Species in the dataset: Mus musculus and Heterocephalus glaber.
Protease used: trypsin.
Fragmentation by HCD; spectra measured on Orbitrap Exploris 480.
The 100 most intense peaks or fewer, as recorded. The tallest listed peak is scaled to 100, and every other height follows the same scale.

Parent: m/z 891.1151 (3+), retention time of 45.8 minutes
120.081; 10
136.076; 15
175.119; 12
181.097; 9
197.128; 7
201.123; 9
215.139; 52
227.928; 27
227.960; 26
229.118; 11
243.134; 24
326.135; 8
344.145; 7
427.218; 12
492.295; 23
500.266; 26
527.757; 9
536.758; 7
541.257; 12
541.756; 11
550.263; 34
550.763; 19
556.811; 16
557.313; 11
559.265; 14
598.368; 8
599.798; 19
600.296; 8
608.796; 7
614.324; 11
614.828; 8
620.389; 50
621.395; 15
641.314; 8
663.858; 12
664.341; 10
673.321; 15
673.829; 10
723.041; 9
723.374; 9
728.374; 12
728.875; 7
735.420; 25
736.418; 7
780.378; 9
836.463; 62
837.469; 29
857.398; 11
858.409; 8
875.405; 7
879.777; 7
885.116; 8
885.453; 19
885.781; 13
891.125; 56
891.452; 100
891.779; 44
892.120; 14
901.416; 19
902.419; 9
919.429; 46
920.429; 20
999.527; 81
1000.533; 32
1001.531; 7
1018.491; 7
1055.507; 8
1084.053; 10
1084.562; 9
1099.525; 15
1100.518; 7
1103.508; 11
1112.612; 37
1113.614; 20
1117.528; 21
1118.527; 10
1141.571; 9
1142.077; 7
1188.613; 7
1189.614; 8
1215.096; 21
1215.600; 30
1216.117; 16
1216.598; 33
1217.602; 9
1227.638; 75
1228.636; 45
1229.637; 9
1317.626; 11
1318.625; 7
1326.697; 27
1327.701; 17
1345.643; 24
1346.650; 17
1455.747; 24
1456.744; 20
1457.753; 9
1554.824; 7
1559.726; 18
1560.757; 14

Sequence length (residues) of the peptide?
It has 23 residues.

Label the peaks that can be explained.
175.119: y1 +R, 492.295: y4 +GLF, 620.389: y5 +K, 735.420: y6 +D, 836.463: y7 +T, 999.527: y8 +Y, 500.266: y8++, 1112.612: y9 +L, 556.811: y9++, 1227.638: y10 +D, 614.324: y10++, 1326.697: y11 +V, 663.858: y11++, 1455.747: y12 +E, 728.374: y12++, 1554.824: y13 +V, 1084.053: y19++, 1141.571: y20++ +D, 1215.096: y21++ +F, 243.134: b2 +EI, 919.429: b8, 1117.528: b10 +PT, 559.265: b10++, 1216.598: b11 +V, 608.796: b11++, 1345.643: b12 +E, 673.321: b12++, 1559.726: b14 +VD, 780.378: b14++, 901.416: b8-H2O, 1099.525: b10-H2O, 550.263: b10-H2O++, 599.798: b11-H2O++, 215.139: a2, 885.116: parent-H2O+++, 885.453: parent-NH3+++, 201.123: internal-TV, 229.118: internal-VE, 326.135: internal-EVD-H2O, 344.145: internal-EVD, 427.218: internal-PTVE, 641.314: internal-PTVEVD, 120.081: imm F, 136.076: imm Y, 550.763: b10-H2O++ iso1, 557.313: y9++ iso1, 600.296: b11-H2O++ iso1, 614.828: y10++ iso1, 621.395: y5 iso1, 673.829: b12++ iso1, 728.875: y12++ iso1, 736.418: y6 iso1, 837.469: y7 iso1, 885.781: parent-NH3+++ iso1, 902.419: b8-H2O iso1, 920.429: b8 iso1, 1000.533: y8 iso1, 1001.531: y8 iso2, 1084.562: y19++ iso1, 1113.614: y9 iso1, 1118.527: b10 iso1, 1142.077: y20++ iso1, 1215.600: y21++ iso1, 1217.602: b11 iso1, 1228.636: y10 iso1, 1229.637: y10 iso2, 1327.701: y11 iso1, 1346.650: b12 iso1, 1456.744: y12 iso1, 1457.753: y12 iso2

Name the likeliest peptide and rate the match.
EIFDSRGNPTVEVDLYTDKGLFR, very strong, 99%